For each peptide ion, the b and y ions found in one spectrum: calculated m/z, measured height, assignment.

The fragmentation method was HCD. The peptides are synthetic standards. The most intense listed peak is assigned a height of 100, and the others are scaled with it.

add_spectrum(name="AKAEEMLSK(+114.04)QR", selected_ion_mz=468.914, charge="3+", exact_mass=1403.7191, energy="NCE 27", peakList=[(175.119, 6, "y1"), (200.139, 7, "b2"), (271.176, 1, "b3"), (273.161, 4, "y3++"), (303.178, 21, "y2"), (316.677, 13, "y4++"), (330.655, 2, "b6++"), (373.219, 9, "y5++"), (387.197, 1, "b7++"), (400.219, 2, "b4"), (430.713, 2, "b8++"), (438.740, 2, "y6++"), (503.261, 2, "y7++"), (529.262, 22, "b5"), (545.315, 25, "y3"), (551.782, 1, "b9++"), (567.782, 1, "y8++"), (603.301, 9, "y9++"), (632.347, 100, "y4"), (660.302, 49, "b6"), (667.348, 3, "y10++"), (745.432, 22, "y5"), (773.386, 11, "b7"), (860.418, 2, "b8"), (876.472, 4, "y6"), (1005.515, 2, "y7")])

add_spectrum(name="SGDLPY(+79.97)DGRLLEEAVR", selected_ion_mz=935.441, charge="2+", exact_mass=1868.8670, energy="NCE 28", peakList=[(175.119, 11, "y1"), (260.088, 7, "b3"), (274.187, 3, "y2"), (345.224, 8, "y3"), (474.267, 8, "y4"), (521.804, 25, "y9++"), (579.317, 3, "y10++"), (603.310, 5, "y5"), (716.394, 4, "y6"), (749.359, 28, "y12++"), (763.332, 1, "b13++"), (805.901, 100, "y13++"), (828.281, 6, "b7"), (829.478, 3, "y7"), (863.414, 11, "y14++"), (891.925, 4, "y15++"), (1041.404, 3, "b9"), (1042.600, 10, "y9"), (1154.488, 2, "b10"), (1267.572, 4, "b11"), (1396.614, 4, "b12"), (1497.710, 5, "y12"), (1525.657, 4, "b13"), (1695.763, 7, "b15")])

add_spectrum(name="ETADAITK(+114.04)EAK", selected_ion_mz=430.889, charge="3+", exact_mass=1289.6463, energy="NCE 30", peakList=[(147.113, 17, "y1"), (218.150, 23, "y2"), (231.098, 3, "b2"), (295.169, 4, "y4++"), (345.693, 19, "y5++"), (347.193, 18, "y3"), (402.235, 11, "y6++"), (417.162, 5, "b4"), (437.753, 4, "y7++"), (488.199, 8, "b5"), (495.267, 3, "y8++"), (530.785, 2, "y9++"), (537.259, 3, "b9++"), (589.330, 36, "y4"), (690.378, 100, "y5"), (803.462, 16, "y6"), (874.499, 6, "y7"), (989.526, 4, "y8")])

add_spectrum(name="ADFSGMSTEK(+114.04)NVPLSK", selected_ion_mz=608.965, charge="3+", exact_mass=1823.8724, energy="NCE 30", peakList=[(147.113, 7, "y1"), (187.071, 24, "b2"), (222.644, 1, "y4++"), (234.145, 24, "y2"), (334.140, 7, "b3"), (347.229, 8, "y3"), (421.172, 2, "b4"), (444.282, 100, "y4"), (450.269, 4, "y7++"), (514.790, 2, "y8++"), (543.350, 8, "y5"), (565.314, 7, "y9++"), (608.830, 33, "y10++"), (657.393, 16, "y6"), (674.350, 6, "y11++"), (702.861, 17, "y12++"), (746.377, 29, "y13++"), (819.911, 17, "y14++"), (877.425, 5, "y15++"), (899.531, 11, "y7"), (1028.573, 7, "y8"), (1129.621, 8, "y9"), (1216.653, 9, "y10")])

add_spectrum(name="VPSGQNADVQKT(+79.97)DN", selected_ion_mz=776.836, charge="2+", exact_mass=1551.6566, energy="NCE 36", peakList=[(133.061, 60, "y1"), (197.128, 29, "b2"), (248.088, 16, "y2"), (284.160, 25, "b3"), (469.241, 24, "b5"), (557.197, 40, "y4"), (583.283, 24, "b6"), (769.348, 100, "b8"), (868.416, 36, "b9"), (996.474, 44, "b10")])

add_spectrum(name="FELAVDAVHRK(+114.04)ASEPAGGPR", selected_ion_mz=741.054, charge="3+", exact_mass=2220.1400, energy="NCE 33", peakList=[(175.119, 9, "y1"), (277.118, 71, "b2"), (390.202, 22, "b3"), (457.252, 5, "y5"), (461.239, 9, "b4"), (554.305, 35, "y6"), (620.331, 12, "y11++"), (688.861, 20, "y12++"), (738.395, 14, "y13++"), (770.379, 12, "y8"), (773.914, 62, "y14++"), (831.427, 85, "y15++"), (841.416, 8, "y9"), (880.961, 92, "y16++"), (916.480, 100, "y17++"), (973.022, 96, "y18++"), (1037.543, 18, "y19++"), (1083.554, 7, "y10")])

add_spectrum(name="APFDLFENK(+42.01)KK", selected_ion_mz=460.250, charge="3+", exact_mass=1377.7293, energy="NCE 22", peakList=[(169.097, 11, "b2"), (418.237, 2, "y6++"), (474.779, 9, "y7++"), (532.293, 18, "y8++"), (559.356, 2, "y4"), (605.827, 100, "y9++"), (654.353, 47, "y10++"), (688.399, 2, "y5"), (835.467, 2, "y6")])

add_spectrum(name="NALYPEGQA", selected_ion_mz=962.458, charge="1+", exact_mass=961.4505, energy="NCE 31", peakList=[(186.087, 16, "b2"), (218.114, 3, "y2"), (275.135, 8, "y3"), (299.171, 46, "b3"), (404.178, 3, "y4"), (462.235, 4, "b4"), (501.230, 100, "y5"), (664.294, 19, "y6")])